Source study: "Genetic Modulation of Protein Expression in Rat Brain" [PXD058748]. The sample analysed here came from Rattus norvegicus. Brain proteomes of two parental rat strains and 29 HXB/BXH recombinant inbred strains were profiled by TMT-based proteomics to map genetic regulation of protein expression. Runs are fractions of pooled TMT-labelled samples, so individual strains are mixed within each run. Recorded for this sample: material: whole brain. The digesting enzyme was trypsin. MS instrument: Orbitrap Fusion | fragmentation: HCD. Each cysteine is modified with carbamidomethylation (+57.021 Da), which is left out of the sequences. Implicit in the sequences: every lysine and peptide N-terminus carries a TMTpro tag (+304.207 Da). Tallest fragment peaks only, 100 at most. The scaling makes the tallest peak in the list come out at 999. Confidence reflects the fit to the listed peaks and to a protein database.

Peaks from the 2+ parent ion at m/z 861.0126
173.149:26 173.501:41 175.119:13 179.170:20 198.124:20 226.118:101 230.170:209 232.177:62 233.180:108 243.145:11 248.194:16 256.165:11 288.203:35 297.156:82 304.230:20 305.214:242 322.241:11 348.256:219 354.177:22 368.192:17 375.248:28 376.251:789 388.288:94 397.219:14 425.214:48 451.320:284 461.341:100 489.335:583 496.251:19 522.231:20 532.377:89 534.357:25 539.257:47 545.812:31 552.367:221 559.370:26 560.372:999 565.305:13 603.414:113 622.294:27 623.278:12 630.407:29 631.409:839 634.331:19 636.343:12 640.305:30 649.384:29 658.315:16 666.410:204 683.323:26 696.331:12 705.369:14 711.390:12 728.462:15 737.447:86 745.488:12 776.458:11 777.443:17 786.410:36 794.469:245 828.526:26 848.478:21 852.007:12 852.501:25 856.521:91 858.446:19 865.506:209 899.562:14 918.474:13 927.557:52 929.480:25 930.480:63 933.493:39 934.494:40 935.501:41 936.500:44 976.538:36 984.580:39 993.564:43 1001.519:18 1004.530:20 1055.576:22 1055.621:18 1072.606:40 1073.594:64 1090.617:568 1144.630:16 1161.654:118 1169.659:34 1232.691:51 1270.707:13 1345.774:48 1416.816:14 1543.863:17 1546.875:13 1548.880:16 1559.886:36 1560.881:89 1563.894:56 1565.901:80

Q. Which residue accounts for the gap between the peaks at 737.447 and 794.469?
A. The two peaks differ by 57.022; this matches glycine (G), residue mass 57.021.

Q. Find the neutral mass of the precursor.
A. Neutral mass: 1720.011 Da; formula: (m/z − 1.00728) × 2.

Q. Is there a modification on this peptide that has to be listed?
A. The answer is no.

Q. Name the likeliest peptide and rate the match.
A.
#1 ALAAPQAGANTK (prob. 99%)

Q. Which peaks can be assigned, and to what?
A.
198.12 → internal PQ-CO
226.12 → internal PQ
256.17 → internal LAA
297.16 → internal APQ
305.21 → cleaved tag
348.26 → a1
354.18 → internal PQAG
368.19 → internal AAPQ
376.25 → b1
425.21 → internal PQAGA
451.32 → y1
461.34 → a2
489.34 → b2
532.38 → a3
534.36 → y2-H2O
539.26 → internal PQAGAN
545.81 → y8²⁺
552.37 → y2
560.37 → b3
603.41 → a4
631.41 → b4
649.38 → y3-NH3
666.41 → y3
728.46 → b5
737.45 → y4
776.46 → y5-H2O
777.44 → y5-NH3
794.47 → y5
828.53 → a6
848.48 → y6-NH3
852.01 → p-H2O²⁺
852.50 → p-NH3²⁺
856.52 → b6
865.51 → y6
899.56 → a7
927.56 → b7
976.54 → y7-NH3
984.58 → b8
993.56 → y7
1055.62 → b9
1072.61 → y8-H2O
1073.59 → y8-NH3
1090.62 → y8
1144.63 → y9-NH3
1161.65 → y9
1169.66 → b10
1232.69 → y10
1270.71 → b11
1345.77 → y11